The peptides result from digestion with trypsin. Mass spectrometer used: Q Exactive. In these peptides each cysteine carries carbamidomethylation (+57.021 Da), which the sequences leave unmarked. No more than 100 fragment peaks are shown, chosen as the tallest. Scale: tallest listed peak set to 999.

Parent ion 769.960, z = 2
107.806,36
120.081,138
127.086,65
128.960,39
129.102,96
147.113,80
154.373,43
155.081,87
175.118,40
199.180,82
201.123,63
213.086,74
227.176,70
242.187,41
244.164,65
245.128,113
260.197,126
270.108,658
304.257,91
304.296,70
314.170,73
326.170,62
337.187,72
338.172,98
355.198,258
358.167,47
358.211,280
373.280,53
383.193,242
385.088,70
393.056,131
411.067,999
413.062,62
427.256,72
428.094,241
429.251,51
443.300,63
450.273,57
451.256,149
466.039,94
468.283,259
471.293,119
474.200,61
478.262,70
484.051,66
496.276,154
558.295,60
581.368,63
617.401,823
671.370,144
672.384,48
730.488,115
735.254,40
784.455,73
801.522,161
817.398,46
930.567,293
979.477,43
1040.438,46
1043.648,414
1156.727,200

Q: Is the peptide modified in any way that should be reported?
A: Nope.

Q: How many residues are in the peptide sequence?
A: 14 amino acid residues.

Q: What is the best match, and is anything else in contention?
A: GPDLLLEAIPFILK, 0.99

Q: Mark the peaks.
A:
120.081,imm. F
127.086,a2
129.102,y1-H2O
147.113,y1
155.081,b2
199.180,LL-CO internal
213.086,PD internal
227.176,LL internal
242.187,y2-H2O
245.128,PF internal
260.197,y2
270.108,b3
314.170,LEA internal
326.170,PDL internal
355.198,a4
358.211,IPF internal
373.280,y3
383.193,b4
427.256,LLEA internal
429.251,AIPF internal
468.283,a5
471.293,IPFI internal
478.262,b5-H2O
496.276,b5
617.401,y5
730.488,y6
801.522,y7
930.567,y8
1043.648,y9
1156.727,y10

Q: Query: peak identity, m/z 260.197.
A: mz=260.197; ion=y2; description=the last 2 residues (LK), charge 1+